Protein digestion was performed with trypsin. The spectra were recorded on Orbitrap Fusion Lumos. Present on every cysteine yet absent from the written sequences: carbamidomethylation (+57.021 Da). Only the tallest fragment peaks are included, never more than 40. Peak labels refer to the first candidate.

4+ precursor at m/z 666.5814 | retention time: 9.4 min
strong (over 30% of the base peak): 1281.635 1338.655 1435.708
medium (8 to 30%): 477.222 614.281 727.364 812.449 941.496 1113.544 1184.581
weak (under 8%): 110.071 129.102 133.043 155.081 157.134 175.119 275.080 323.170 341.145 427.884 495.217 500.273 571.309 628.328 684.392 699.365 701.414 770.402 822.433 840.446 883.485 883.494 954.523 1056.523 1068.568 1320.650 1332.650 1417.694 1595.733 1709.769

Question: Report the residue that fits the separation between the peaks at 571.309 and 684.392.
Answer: Observed difference: 113.083. Matching residue: leucine or isoleucine (L/I). Residue mass: 113.084.

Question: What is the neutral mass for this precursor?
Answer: Computed: 2662.296 Da. Method: (m/z − 1.00728) × 4.

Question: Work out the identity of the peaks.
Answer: 110.071 Imm-H; 133.043 Imm-C(cam); 155.081 internal PG; 157.134 a2; 175.119 y1; 275.080 internal GGC; 323.170 internal PGPA; 341.145 internal PAGD; 427.884 y12^3+; 477.222 y4; 495.217 internal PGPAGD; 500.273 internal LKEE; 571.309 b5; 614.281 y5; 684.392 b6; 727.364 y6; 812.449 b7; 840.446 y7; 883.485 b8; 941.496 y8; 954.523 b9; 1056.523 y9; 1068.568 b11; 1113.544 y10; 1184.581 y11; 1281.635 y12; 1320.650 y13-18; 1338.655 y13; 1417.694 y14-18; 1435.708 y14; 1595.733 y15; 1709.769 y17

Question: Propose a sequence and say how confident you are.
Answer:
* ALKEELQAAGGCPGPAGDTLLHCAAR, 0.99

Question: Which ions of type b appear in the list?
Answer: b5, b6, b7, b8, b9 and b11.

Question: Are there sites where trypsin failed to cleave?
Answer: 1 (after K3).

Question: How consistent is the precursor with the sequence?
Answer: The mass error is +0.4 ppm, as the calculated m/z is 666.5812.

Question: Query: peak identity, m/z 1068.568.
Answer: For m/z 1068.568, the assignment is b11: the first 11 residues (ALKEELQAAGG), charge 1+.